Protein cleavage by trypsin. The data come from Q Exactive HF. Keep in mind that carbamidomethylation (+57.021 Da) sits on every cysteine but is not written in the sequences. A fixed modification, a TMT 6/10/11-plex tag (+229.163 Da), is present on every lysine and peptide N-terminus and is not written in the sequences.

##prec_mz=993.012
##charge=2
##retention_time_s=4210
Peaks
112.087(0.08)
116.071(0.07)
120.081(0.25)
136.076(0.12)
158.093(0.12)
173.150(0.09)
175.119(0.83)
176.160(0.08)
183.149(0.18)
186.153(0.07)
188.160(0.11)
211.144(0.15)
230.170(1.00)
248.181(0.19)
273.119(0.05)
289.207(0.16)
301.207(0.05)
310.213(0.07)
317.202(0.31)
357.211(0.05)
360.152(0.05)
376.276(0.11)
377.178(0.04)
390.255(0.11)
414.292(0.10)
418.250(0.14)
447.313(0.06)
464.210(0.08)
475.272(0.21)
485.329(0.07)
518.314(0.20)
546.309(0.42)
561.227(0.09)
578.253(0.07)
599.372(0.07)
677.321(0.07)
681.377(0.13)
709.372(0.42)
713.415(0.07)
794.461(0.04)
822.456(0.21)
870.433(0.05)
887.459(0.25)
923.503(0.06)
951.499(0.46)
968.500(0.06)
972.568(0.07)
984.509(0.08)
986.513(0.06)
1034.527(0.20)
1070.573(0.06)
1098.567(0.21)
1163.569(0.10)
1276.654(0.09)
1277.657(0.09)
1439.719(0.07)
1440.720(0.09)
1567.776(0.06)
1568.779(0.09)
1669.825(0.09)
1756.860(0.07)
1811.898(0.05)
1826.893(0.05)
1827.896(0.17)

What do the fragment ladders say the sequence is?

The uncharged mass of the precursor at m/z 993.012 (2+) is 1984.009 Da.

Reading the y ions from the C-terminus, with water plus a proton (19.018) as the start:
y1 175.119: +156.101 = R
y3 377.178: +202.059 = possibly A + M, or D + S (order not shown)
y4 464.210: +87.032 = S
y5 578.253: +114.043 = N
y6 677.321: +99.068 = V
y8 887.459: +210.138 = possibly L/I + P (order not shown)
y9 1034.527: +147.068 = F
y10 1163.569: +129.042 = E
y11 1276.654: +113.085 = L/I
y12 1439.719: +163.065 = Y
y? 1567.776: +128.057 = possibly Q, or A + G (order not shown)
What is left from the last y ion to MH+: 417.24 = possibly G + M, or S + T, after taking off the terminal +229.16 (order not shown)

The b-ion series, read from the N-terminus, with a start of 1.007 (one proton):
b1 317.202: +316.195 = S with the terminal +229.16
b2 418.250: +101.048 = T
b3 475.272: +57.022 = G
b4 546.309: +71.037 = A
b5 709.372: +163.063 = Y
b6 822.456: +113.084 = L/I
b7 951.499: +129.043 = E
b8 1098.567: +147.068 = F

Reading, N- to C-terminus: STGAYLEF<gap 210.138>VNS<gap 202.059>R (unresolved stretches are given as masses). L = Leu or Ile.

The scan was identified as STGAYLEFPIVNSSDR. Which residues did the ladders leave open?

PI weighs 210.137, for the gap of 210.138.
SD weighs 202.059, for the gap of 202.059.
Whole peptide: calculated 1984.010 Da, measured 1984.009.

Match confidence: 0.99
What each peak is: 230.170 whole tag | 175.119 y1 | 951.499 b7 | 709.372 b5 | 546.309 b4 | 317.202 b1 | 887.459 y8 | 120.081 immonium F | 1098.567 b8 | 475.272 b3 | 822.456 b6 | 1034.527 y9 | 518.314 a4 | 183.149 int PI-CO | 289.207 a1 | 211.144 int PI | 418.250 b2 | 681.377 a5 | 136.076 immonium Y | 158.093 y1-NH3 | 390.255 a2 | 1163.569 y10 | 1277.657 y11 13C | 1440.720 y12 13C | 1276.654 y11 | 561.227 y5-NH3 | 1568.779 y14 13C | 984.509 precursor-NH3 2+ | 112.087 immonium R-NH3 | 464.210 y4 | 578.253 y5 | 1439.719 y12 | 677.321 y6 | 310.213 int PIV | 1070.573 a8 | 1567.776 y14 | 923.503 a7 | 273.119 y2-NH3 | 870.433 y8-NH3 | 360.152 y3-NH3 | 794.461 a6 | 377.178 y3